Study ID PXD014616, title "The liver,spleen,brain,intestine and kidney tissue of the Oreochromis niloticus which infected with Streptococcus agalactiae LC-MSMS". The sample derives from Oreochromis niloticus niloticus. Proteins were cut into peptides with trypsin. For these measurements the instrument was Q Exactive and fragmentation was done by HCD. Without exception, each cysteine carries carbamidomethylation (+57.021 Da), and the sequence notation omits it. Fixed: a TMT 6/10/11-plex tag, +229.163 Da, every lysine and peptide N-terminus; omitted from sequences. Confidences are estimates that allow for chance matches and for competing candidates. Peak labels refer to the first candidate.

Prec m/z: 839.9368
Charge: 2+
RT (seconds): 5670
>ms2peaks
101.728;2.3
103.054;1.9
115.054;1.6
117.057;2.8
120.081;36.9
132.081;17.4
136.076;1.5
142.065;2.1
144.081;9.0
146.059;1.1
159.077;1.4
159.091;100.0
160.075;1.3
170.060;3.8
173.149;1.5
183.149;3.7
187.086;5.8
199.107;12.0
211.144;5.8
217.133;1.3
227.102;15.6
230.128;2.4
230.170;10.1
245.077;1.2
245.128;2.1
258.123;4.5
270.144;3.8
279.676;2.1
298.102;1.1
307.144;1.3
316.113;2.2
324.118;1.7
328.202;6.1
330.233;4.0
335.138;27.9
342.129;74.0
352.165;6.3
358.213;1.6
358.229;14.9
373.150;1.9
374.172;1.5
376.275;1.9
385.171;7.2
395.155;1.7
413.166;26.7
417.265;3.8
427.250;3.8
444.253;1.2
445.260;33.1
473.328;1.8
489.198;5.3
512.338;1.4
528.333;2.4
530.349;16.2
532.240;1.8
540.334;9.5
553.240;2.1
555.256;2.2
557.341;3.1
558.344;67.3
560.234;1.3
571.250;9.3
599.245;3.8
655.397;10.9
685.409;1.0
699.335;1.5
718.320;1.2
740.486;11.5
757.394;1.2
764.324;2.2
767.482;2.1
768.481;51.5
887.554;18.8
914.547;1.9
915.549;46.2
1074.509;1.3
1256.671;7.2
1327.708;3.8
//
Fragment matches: 352.17 y(2), 764.32 y(6), 358.23 b(1), 445.26 b(2), 558.34 b(3), 655.40 b(4), 768.48 b(5), 915.55 b(6), 1256.67 b(9), 1327.71 b(10), 427.25 b(2)-H2O, 540.33 b(3)-H2O, 330.23 a(1), 417.27 a(2), 530.35 a(3), 740.49 a(5), 887.55 a(6), 183.15 int. LP-CO, 199.11 int. PE-CO, 211.14 int. LP, 217.13 int. FP-CO, 227.10 int. PE, 230.13 int. AW-CO, 245.08 int. ED, 245.13 int. FP, 258.12 int. AW, 298.10 int. EDA-H2O, 316.11 int. EDA, 324.12 int. PED-H2O, 342.13 int. PED, 358.21 int. PLF, 373.15 int. DAW, 374.17 int. FPE, 413.17 int. PEDA, 489.20 int. FPED, 599.25 int. PEDAW, 699.34 int. PLFPED, 120.08 immonium F, 159.09 immonium W, 230.17 intact tag
What it could be:
- QSLPLFPEDAWF	0.99
Calculated monoisotopic mass: 1677.8605 Da; Matched intensity: 82%; Bonds covered: 8 of 11; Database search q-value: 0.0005